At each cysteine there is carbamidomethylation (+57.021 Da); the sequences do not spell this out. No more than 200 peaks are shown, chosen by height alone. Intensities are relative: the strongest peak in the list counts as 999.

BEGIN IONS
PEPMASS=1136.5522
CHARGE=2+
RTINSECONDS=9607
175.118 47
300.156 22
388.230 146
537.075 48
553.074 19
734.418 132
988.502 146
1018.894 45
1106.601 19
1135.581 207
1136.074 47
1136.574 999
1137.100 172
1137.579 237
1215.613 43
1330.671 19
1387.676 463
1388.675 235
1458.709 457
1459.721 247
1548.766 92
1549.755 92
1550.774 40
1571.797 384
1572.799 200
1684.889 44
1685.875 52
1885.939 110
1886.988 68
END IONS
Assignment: GAQNGCILAGDNISEEAAIAAAR (0.90)
Modified residues: only the fixed ones
Chemical formula: C92H154N30O35S
Precursor error: -0.7 ppm
Matched intensity: 50%
Bond coverage: 9 of 22
Organism: Pseudomonas putida
Neutral mass: 2271.090 Da
Order taken from the database: G1-C6, N12-I13, S14-I19
Annotated peaks:
* 1387.676 = y14
* 1458.709 = y15
* 1571.797 = y16
* 1459.721 = y15 iso1
* 1388.675 = y14 iso1
* 1572.799 = y16 iso1
* 988.502 = y10
* 388.230 = y4
* 175.118 = y1
* 1684.889 = y17
* 1215.613 = y12
* 1330.671 = y13

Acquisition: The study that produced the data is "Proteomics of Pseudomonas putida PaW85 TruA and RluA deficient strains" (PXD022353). Species of origin: Pseudomonas putida KT2440. Sample details: strain: PaW85 (KT2440 isogenic); material: whole cells; genotype: wild type; medium: M9 glucose + casamino acids; time: mid-log phase. Digestion: trypsin. The mass spectrometer was LTQ Orbitrap XL.